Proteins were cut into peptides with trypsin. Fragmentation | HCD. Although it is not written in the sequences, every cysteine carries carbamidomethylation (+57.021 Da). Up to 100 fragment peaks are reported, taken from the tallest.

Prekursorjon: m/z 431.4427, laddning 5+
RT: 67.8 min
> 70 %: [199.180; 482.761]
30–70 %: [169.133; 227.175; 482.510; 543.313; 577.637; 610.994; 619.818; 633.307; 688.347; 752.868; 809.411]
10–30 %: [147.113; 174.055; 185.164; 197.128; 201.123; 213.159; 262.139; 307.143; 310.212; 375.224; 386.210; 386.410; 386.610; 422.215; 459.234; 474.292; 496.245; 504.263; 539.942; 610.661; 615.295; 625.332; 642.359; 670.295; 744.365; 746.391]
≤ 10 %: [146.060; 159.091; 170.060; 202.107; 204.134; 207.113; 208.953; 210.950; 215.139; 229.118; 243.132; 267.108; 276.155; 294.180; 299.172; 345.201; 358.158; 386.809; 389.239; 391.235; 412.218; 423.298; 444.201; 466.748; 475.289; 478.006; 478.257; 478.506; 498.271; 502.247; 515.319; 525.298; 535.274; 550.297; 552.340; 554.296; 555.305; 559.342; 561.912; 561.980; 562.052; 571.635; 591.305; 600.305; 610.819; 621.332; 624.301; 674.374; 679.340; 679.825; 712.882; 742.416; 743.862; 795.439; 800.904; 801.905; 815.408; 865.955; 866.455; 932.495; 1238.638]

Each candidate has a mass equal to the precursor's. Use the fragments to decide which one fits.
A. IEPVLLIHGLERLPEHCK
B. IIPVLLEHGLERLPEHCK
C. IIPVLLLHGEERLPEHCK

B.

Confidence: confident, 99%
Fragment ions: y1 147.113 | a2 199.180 | b2 227.175 | y2 307.143 | IPV internal 310.212 | y16^5 386.210 | y16^5 isotope 386.410 | y16^5 2nd isotope 386.610 | y16^5 3rd isotope 386.809 | b4 423.298 | y3 444.201 | y11+++ 459.234 | y12+++ 502.247 | y13+++ 539.942 | PVLLE internal 552.340 | y14+++ 577.637 | y9++ 591.305 | y15+++ 610.661 | y10-H2O++ 610.819 | y15+++ isotope 610.994 | y10++ 619.818 | y5 670.295 | y11-H2O++ 679.340 | y11++ 688.347 | y12-H2O++ 743.862 | y12-H2O++ isotope 744.365 | y12++ 752.868 | y13-NH3++ 800.904 | y13++ 809.411 | y14++ 865.955 | y14++ isotope 866.455 | y10 1238.638